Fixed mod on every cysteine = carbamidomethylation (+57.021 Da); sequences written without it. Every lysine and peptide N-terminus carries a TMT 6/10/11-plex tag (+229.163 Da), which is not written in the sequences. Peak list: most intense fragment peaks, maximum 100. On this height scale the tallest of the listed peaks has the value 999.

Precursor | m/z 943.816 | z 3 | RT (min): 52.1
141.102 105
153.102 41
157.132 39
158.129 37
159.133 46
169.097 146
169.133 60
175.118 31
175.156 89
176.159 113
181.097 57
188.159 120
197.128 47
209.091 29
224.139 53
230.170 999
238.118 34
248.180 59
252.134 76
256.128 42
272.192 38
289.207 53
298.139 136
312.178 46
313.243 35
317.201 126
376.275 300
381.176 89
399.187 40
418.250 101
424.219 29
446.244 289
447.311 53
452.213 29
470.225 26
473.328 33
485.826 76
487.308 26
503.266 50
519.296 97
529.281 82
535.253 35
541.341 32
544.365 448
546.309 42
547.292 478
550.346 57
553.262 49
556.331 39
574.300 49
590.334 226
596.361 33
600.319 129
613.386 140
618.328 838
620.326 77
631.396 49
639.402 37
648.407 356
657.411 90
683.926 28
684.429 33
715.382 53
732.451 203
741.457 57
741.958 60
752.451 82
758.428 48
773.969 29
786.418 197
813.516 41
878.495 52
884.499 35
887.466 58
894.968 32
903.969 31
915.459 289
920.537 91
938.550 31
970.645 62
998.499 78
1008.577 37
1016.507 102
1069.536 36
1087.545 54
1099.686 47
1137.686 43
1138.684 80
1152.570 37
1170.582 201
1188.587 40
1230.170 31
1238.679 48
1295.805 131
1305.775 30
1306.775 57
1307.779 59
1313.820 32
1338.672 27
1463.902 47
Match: SETAPAETAT[Phospho]PAPVEKS[Phospho]PAK, 99%
Elemental formula: C109[13C]12H202N25[15N]3O44P2 | Calculated monoisotopic mass: 2828.4219 Da | Backbone bonds with an ion: 12 of 19 | Protein: Histone H1.5 (H1-5, P16401) | Position in protein: 2-21 | Taxon: Homo sapiens | Precursor neutral mass: 2828.426 Da | Stretches of unproven order: T10-S17
Peak assignments:
141.102 internal-AP-CO
169.097 internal-AP
169.133 internal-PV-CO
197.128 internal-PV
230.170 whole tag
289.207 a(1)
298.139 internal-PAE
317.201 b(1)
376.275 y(1)
399.187 internal-ETAP
418.250 a(2)
446.244 b(2)
447.311 y(2)
470.225 internal-PAETA
485.826 y(5)-H3PO4++
487.308 internal-EK
519.296 a(3)
529.281 b(3)-H2O
544.365 y(3)
547.292 b(3)
550.346 y(6)-H3PO4++
590.334 y(6)-H2O++
600.319 b(4)-H2O
613.386 y(4)-H3PO4
618.328 b(4)
648.407 y(8)-H3PO4++
683.926 y(9)-H3PO4++
684.429 y(9)-H3PO4++ isotope
715.382 b(5)
732.451 y(10)-H3PO4++
758.428 a(6)
786.418 b(6)
887.466 a(7)
915.459 b(7)
970.645 y(5)-H3PO4
998.499 b(8)-H2O
1016.507 b(8)
1069.536 b(9)-H2O
1087.545 b(9)
1099.686 y(6)-H3PO4
1170.582 b(10)-H3PO4
1295.805 y(8)-H3PO4
1338.672 b(12)-H3PO4
1463.902 y(10)-H3PO4

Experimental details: The origin of the sample is Homo sapiens. The protease used was trypsin. For these measurements the instrument was Q Exactive.